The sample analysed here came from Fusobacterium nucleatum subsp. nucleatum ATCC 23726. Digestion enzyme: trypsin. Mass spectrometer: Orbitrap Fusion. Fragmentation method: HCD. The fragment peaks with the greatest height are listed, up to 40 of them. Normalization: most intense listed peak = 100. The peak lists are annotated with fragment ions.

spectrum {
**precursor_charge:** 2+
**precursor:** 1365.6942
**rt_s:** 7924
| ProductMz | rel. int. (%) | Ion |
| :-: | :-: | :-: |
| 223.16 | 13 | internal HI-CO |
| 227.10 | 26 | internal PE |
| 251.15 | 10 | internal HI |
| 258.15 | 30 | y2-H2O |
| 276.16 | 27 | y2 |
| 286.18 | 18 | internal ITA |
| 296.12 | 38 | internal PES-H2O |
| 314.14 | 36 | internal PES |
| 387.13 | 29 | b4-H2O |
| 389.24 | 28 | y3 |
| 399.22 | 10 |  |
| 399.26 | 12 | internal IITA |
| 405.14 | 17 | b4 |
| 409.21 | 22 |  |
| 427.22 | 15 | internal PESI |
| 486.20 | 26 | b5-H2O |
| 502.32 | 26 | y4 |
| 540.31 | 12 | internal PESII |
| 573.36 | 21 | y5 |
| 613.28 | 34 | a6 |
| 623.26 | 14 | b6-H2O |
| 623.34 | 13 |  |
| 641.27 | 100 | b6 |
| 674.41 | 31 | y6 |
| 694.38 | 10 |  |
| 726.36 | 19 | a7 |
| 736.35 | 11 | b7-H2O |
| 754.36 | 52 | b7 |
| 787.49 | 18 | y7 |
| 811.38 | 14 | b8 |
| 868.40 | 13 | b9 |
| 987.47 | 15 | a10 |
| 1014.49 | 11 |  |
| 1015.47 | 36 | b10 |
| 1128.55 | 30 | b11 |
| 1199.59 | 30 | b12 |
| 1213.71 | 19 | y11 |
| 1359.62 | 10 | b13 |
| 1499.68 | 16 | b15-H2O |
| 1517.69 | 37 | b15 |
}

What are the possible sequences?
1. DGMTVHIGGFIAC(+57.02)GTPESIITALIEK: 99%

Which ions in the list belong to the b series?
b4, b6, b7, b8, b9, b10, b11, b12, b13 and b15.

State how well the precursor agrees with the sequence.
m/z calculated: 1365.6957. Resulting error: -1.1 ppm.

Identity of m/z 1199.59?
Peak at m/z 1199.59, assigned b12: the first 12 residues (DGMTVHIGGFIA), charge 1+.

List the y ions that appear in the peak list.
y2, y3, y4, y5, y6, y7 and y11.